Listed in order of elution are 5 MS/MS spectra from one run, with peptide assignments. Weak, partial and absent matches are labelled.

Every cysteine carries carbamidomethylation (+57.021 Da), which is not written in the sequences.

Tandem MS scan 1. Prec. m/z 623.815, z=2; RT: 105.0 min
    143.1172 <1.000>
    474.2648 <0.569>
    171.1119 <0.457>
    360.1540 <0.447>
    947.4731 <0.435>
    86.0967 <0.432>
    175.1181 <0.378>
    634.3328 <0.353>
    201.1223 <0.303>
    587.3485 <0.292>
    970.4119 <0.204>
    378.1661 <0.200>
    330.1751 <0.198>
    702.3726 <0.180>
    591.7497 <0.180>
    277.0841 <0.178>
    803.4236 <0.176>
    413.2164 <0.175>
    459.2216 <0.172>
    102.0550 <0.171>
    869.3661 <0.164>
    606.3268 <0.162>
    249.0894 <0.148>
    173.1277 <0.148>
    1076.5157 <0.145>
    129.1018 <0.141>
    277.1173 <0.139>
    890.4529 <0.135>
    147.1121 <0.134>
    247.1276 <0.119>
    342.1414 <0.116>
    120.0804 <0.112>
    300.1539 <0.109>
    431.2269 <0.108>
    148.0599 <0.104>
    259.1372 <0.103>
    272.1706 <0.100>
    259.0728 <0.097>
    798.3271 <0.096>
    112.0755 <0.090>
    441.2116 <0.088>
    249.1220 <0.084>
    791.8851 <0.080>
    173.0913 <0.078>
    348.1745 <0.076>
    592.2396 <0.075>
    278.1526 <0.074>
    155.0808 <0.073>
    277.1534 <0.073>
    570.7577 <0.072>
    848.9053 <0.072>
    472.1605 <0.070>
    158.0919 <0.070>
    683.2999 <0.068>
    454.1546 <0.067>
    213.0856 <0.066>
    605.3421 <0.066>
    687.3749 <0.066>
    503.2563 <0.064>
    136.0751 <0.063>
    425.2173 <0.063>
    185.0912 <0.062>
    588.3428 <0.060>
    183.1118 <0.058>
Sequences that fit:
1. GLEGSTDLPTSR(me), 0.25
2. another sequence or form, 0.75
Fragment annotation:
    143.1172 <1.000> a2
    474.2648 <0.569> y4
    171.1119 <0.457> b2
    360.1540 <0.447> none
    947.4731 <0.435> y9
    86.0967 <0.432> imm(L/I)
    175.1181 <0.378> none
    634.3328 <0.353> none
    201.1223 <0.303> none
    587.3485 <0.292> y5
    970.4119 <0.204> none
    378.1661 <0.200> none
    330.1751 <0.198> none
    702.3726 <0.180> y6
    591.7497 <0.180> none
    277.0841 <0.178> none
    803.4236 <0.176> y7
    413.2164 <0.175> none
    459.2216 <0.172> none
    102.0550 <0.171> imm(E)
    869.3661 <0.164> none
    606.3268 <0.162> none
    249.0894 <0.148> none
    173.1277 <0.148> none
    1076.5157 <0.145> y10
    129.1018 <0.141> none
    277.1173 <0.139> none
    890.4529 <0.135> y8
    147.1121 <0.134> none
    247.1276 <0.119> none
    342.1414 <0.116> none
    120.0804 <0.112> none
    300.1539 <0.109> b3
    431.2269 <0.108> none
    148.0599 <0.104> none
    259.1372 <0.103> y2-NH3
    272.1706 <0.100> none
    259.0728 <0.097> none
    798.3271 <0.096> none
    112.0755 <0.090> none
    441.2116 <0.088> none
    249.1220 <0.084> none
    791.8851 <0.080> none
    173.0913 <0.078> none
    348.1745 <0.076> none
    592.2396 <0.075> none
    278.1526 <0.074> none
    155.0808 <0.073> none
    277.1534 <0.073> none
    570.7577 <0.072> none
    848.9053 <0.072> none
    472.1605 <0.070> none
    158.0919 <0.070> none
    683.2999 <0.068> none
    454.1546 <0.067> none
    213.0856 <0.066> none
    605.3421 <0.066> none
    687.3749 <0.066> none
    503.2563 <0.064> none
    136.0751 <0.063> none
    425.2173 <0.063> none
    185.0912 <0.062> none
    588.3428 <0.060> none
    183.1118 <0.058> none

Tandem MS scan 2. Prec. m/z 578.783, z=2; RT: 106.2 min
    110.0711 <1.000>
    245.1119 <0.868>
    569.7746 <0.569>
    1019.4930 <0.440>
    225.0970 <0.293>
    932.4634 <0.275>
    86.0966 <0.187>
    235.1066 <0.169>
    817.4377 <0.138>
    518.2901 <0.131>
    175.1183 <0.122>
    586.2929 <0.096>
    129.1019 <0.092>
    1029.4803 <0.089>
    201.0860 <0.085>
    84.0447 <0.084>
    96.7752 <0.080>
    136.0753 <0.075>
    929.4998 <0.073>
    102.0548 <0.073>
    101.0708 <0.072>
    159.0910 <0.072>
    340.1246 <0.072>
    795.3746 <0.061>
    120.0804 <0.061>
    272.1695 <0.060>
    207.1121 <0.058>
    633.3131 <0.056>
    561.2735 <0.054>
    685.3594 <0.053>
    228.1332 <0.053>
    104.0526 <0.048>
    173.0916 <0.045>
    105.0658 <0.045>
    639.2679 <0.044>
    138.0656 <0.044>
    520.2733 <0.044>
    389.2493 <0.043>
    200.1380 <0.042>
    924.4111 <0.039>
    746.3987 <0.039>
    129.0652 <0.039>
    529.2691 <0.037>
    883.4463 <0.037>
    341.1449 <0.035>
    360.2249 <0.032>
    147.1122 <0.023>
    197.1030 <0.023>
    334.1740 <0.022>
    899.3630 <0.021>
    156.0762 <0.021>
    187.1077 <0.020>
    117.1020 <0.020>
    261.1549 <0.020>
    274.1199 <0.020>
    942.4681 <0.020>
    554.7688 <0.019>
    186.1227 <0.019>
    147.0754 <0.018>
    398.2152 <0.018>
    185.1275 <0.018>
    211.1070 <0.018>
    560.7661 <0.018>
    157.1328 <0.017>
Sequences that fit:
1. HSDAIDE(me)LSR, 0.45
2. another sequence or form, 0.55
Fragment annotation:
    110.0711 <1.000> imm(H)
    245.1119 <0.868> none
    569.7746 <0.569> p-H2O++
    1019.4930 <0.440> y9
    225.0970 <0.293> b2
    932.4634 <0.275> y8
    86.0966 <0.187> imm(L/I)
    235.1066 <0.169> none
    817.4377 <0.138> y7
    518.2901 <0.131> y4
    175.1183 <0.122> y1
    586.2929 <0.096> none
    129.1019 <0.092> none
    1029.4803 <0.089> none
    201.0860 <0.085> none
    84.0447 <0.084> none
    96.7752 <0.080> none
    136.0753 <0.075> none
    929.4998 <0.073> none
    102.0548 <0.073> none
    101.0708 <0.072> none
    159.0910 <0.072> none
    340.1246 <0.072> b3
    795.3746 <0.061> none
    120.0804 <0.061> none
    272.1695 <0.060> none
    207.1121 <0.058> none
    633.3131 <0.056> y5
    561.2735 <0.054> none
    685.3594 <0.053> none
    228.1332 <0.053> none
    104.0526 <0.048> none
    173.0916 <0.045> none
    105.0658 <0.045> none
    639.2679 <0.044> b6
    138.0656 <0.044> none
    520.2733 <0.044> none
    389.2493 <0.043> none
    200.1380 <0.042> none
    924.4111 <0.039> none
    746.3987 <0.039> y6
    129.0652 <0.039> none
    529.2691 <0.037> none
    883.4463 <0.037> none
    341.1449 <0.035> none
    360.2249 <0.032> none
    147.1122 <0.023> none
    197.1030 <0.023> a2
    334.1740 <0.022> none
    899.3630 <0.021> none
    156.0762 <0.021> none
    187.1077 <0.020> none
    117.1020 <0.020> none
    261.1549 <0.020> none
    274.1199 <0.020> none
    942.4681 <0.020> none
    554.7688 <0.019> none
    186.1227 <0.019> none
    147.0754 <0.018> none
    398.2152 <0.018> none
    185.1275 <0.018> internal AI
    211.1070 <0.018> none
    560.7661 <0.018> none
    157.1328 <0.017> internal AI-CO

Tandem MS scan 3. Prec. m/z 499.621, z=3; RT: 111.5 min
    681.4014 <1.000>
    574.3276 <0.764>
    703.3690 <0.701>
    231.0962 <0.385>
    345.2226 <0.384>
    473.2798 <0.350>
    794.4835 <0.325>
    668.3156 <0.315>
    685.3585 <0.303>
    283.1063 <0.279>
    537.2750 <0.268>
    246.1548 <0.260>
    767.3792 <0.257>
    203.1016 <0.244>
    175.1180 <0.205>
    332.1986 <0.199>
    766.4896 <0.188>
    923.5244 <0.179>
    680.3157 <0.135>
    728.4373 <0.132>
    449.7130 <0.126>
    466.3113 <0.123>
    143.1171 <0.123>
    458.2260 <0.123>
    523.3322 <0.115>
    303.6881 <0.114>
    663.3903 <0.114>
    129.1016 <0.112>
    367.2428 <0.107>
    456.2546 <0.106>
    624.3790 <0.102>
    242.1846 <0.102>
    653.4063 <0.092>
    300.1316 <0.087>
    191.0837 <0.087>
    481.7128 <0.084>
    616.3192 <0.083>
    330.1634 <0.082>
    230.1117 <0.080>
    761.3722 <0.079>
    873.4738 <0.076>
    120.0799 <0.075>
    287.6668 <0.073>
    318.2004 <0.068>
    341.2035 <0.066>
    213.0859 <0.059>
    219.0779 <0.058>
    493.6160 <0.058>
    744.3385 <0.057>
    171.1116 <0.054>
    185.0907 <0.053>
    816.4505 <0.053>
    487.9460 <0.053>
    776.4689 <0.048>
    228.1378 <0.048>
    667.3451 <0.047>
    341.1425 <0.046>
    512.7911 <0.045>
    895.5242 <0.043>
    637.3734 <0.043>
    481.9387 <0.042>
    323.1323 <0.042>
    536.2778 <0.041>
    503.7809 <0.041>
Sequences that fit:
1. RPLVGTGLETQVAR, 0.99
Calculated monoisotopic mass: 1495.8471 Da
Bonds covered: 11 of 13
Fragment annotation:
    681.4014 <1.000> b7
    574.3276 <0.764> y5
    703.3690 <0.701> y6
    231.0962 <0.385> internal ET
    345.2226 <0.384> y3
    473.2798 <0.350> y4
    794.4835 <0.325> b8
    668.3156 <0.315> none
    685.3585 <0.303> y6-H2O
    283.1063 <0.279> none
    537.2750 <0.268> none
    246.1548 <0.260> y2
    767.3792 <0.257> none
    203.1016 <0.244> internal ET-CO
    175.1180 <0.205> y1
    332.1986 <0.199> b7-H2O++
    766.4896 <0.188> a8
    923.5244 <0.179> b9
    680.3157 <0.135> none
    728.4373 <0.132> none
    449.7130 <0.126> none
    466.3113 <0.123> b4
    143.1171 <0.123> internal GL-CO
    458.2260 <0.123> none
    523.3322 <0.115> b5
    303.6881 <0.114> b6-H2O++
    663.3903 <0.114> b7-H2O
    129.1016 <0.112> none
    367.2428 <0.107> b3
    456.2546 <0.106> y4-NH3
    624.3790 <0.102> b6
    242.1846 <0.102> none
    653.4063 <0.092> a7
    300.1316 <0.087> none
    191.0837 <0.087> none
    481.7128 <0.084> none
    616.3192 <0.083> none
    330.1634 <0.082> none
    230.1117 <0.080> internal TQ
    761.3722 <0.079> none
    873.4738 <0.076> y8
    120.0799 <0.075> none
    287.6668 <0.073> y5++
    318.2004 <0.068> none
    341.2035 <0.066> b7++
    213.0859 <0.059> internal ET-H2O
    219.0779 <0.058> none
    493.6160 <0.058> p-H2O+++
    744.3385 <0.057> none
    171.1116 <0.054> internal GL
    185.0907 <0.053> none
    816.4505 <0.053> y7
    487.9460 <0.053> none
    776.4689 <0.048> b8-H2O
    228.1378 <0.048> none
    667.3451 <0.047> none
    341.1425 <0.046> none
    512.7911 <0.045> b10++
    895.5242 <0.043> none
    637.3734 <0.043> none
    481.9387 <0.042> none
    323.1323 <0.042> none
    536.2778 <0.041> none
    503.7809 <0.041> b10-H2O++

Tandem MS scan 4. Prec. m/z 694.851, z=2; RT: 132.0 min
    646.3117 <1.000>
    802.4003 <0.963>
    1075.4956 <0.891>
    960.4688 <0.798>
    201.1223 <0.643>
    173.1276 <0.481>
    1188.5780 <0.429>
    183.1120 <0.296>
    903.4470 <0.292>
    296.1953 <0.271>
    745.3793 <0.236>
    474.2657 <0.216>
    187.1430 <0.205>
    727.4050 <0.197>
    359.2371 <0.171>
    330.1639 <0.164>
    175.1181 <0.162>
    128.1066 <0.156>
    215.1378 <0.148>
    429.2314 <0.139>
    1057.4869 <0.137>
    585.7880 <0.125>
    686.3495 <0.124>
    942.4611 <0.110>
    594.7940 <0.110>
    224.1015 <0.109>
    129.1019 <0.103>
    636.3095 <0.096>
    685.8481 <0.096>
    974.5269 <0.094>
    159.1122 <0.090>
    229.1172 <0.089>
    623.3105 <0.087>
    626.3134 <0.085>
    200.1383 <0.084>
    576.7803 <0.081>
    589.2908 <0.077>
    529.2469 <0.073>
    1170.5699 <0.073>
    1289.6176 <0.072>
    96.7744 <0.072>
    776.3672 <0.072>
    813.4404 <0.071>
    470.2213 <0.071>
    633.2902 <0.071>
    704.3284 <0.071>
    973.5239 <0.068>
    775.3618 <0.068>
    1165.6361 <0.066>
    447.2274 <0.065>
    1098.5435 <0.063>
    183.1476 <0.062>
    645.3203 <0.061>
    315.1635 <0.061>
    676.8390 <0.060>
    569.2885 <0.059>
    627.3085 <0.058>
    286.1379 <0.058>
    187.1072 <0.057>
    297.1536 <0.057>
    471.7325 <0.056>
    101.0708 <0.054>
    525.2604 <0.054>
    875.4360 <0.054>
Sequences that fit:
1. VTIDGTGVGDDALR, 0.99
Calculated monoisotopic mass: 1387.6943 Da
Bonds covered: 12 of 13
Fragment annotation:
    646.3117 <1.000> y6
    802.4003 <0.963> y8
    1075.4956 <0.891> y11
    960.4688 <0.798> y10
    201.1223 <0.643> b2
    173.1276 <0.481> a2
    1188.5780 <0.429> y12
    183.1120 <0.296> b2-H2O
    903.4470 <0.292> y9
    296.1953 <0.271> b3-H2O
    745.3793 <0.236> y7
    474.2657 <0.216> y4
    187.1430 <0.205> internal TI-CO
    727.4050 <0.197> none
    359.2371 <0.171> y3
    330.1639 <0.164> internal TID
    175.1181 <0.162> y1
    128.1066 <0.156> none
    215.1378 <0.148> internal TI
    429.2314 <0.139> b4
    1057.4869 <0.137> y11-H2O
    585.7880 <0.125> y12-H2O++
    686.3495 <0.124> p-H2O++ M+1
    942.4611 <0.110> y10-H2O
    594.7940 <0.110> y12++
    224.1015 <0.109> none
    129.1019 <0.103> none
    636.3095 <0.096> y13-H2O++
    685.8481 <0.096> p-H2O++
    974.5269 <0.094> none
    159.1122 <0.090> none
    229.1172 <0.089> internal ID
    623.3105 <0.087> none
    626.3134 <0.085> b7-H2O
    200.1383 <0.084> none
    576.7803 <0.081> none
    589.2908 <0.077> y5
    529.2469 <0.073> y11-H2O++
    1170.5699 <0.073> y12-H2O
    1289.6176 <0.072> y13
    96.7744 <0.072> none
    776.3672 <0.072> none
    813.4404 <0.071> none
    470.2213 <0.071> none
    633.2902 <0.071> none
    704.3284 <0.071> none
    973.5239 <0.068> none
    775.3618 <0.068> none
    1165.6361 <0.066> none
    447.2274 <0.065> none
    1098.5435 <0.063> none
    183.1476 <0.062> none
    645.3203 <0.061> y13++
    315.1635 <0.061> internal GTGV
    676.8390 <0.060> none
    569.2885 <0.059> b6-H2O
    627.3085 <0.058> none
    286.1379 <0.058> internal IDG
    187.1072 <0.057> none
    297.1536 <0.057> none
    471.7325 <0.056> y10-H2O++
    101.0708 <0.054> none
    525.2604 <0.054> none
    875.4360 <0.054> none

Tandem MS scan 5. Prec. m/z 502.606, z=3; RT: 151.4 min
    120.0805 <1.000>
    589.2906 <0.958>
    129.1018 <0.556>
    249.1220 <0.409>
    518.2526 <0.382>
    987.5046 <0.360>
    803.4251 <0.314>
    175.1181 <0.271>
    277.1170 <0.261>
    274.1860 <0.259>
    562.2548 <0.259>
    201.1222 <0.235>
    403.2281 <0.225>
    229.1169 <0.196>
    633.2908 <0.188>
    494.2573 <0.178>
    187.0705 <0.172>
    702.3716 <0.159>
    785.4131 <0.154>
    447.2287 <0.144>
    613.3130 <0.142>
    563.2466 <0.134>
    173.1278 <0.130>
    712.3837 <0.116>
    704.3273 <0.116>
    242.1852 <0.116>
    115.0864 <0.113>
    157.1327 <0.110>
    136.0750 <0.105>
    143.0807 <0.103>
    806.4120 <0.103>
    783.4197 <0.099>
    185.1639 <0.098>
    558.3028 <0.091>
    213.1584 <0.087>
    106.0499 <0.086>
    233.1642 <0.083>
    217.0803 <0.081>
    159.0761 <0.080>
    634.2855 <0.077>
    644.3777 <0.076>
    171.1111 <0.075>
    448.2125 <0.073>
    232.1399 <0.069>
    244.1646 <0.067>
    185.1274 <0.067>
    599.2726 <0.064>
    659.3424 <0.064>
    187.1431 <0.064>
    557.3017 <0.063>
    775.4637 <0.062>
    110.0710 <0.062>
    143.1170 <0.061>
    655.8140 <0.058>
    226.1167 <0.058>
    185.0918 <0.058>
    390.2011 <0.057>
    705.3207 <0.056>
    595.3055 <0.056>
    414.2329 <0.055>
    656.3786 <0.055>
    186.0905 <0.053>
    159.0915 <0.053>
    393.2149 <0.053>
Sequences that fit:
1. FELKPSTIADEVR with an M+1 precursor, 0.99
Calculated monoisotopic mass: 1503.7933 Da
Bonds covered: 10 of 12
Fragment annotation:
    120.0805 <1.000> imm(F)
    589.2906 <0.958> y5
    129.1018 <0.556> none
    249.1220 <0.409> a2
    518.2526 <0.382> y4
    987.5046 <0.360> y9
    803.4251 <0.314> b7
    175.1181 <0.271> y1
    277.1170 <0.261> b2
    274.1860 <0.259> y2
    562.2548 <0.259> none
    201.1222 <0.235> internal EV-CO
    403.2281 <0.225> y3
    229.1169 <0.196> internal EV
    633.2908 <0.188> none
    494.2573 <0.178> y9++
    187.0705 <0.172> internal AD
    702.3716 <0.159> b6
    785.4131 <0.154> b7-H2O
    447.2287 <0.144> none
    613.3130 <0.142> none
    563.2466 <0.134> none
    173.1278 <0.130> none
    712.3837 <0.116> none
    704.3273 <0.116> none
    242.1852 <0.116> internal LK
    115.0864 <0.113> none
    157.1327 <0.110> internal IA-CO
    136.0750 <0.105> none
    143.0807 <0.103> none
    806.4120 <0.103> none
    783.4197 <0.099> none
    185.1639 <0.098> none
    558.3028 <0.091> y10++
    213.1584 <0.087> none
    106.0499 <0.086> none
    233.1642 <0.083> none
    217.0803 <0.081> none
    159.0761 <0.080> internal AD-CO
    634.2855 <0.077> none
    644.3777 <0.076> none
    171.1111 <0.075> none
    448.2125 <0.073> none
    232.1399 <0.069> none
    244.1646 <0.067> none
    185.1274 <0.067> internal IA
    599.2726 <0.064> none
    659.3424 <0.064> none
    187.1431 <0.064> none
    557.3017 <0.063> none
    775.4637 <0.062> none
    110.0710 <0.062> none
    143.1170 <0.061> none
    655.8140 <0.058> none
    226.1167 <0.058> none
    185.0918 <0.058> internal PS
    390.2011 <0.057> b3
    705.3207 <0.056> none
    595.3055 <0.056> none
    414.2329 <0.055> internal KPST
    656.3786 <0.055> none
    186.0905 <0.053> none
    159.0915 <0.053> none
    393.2149 <0.053> b7-H2O++

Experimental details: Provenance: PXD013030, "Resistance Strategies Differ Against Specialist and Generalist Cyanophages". Experimental condition: organism: Synechococcus; treatment: cyanophage infection. The peptides result from digestion with trypsin. Acquisition details: instrument Q Exactive, fragmentation HCD.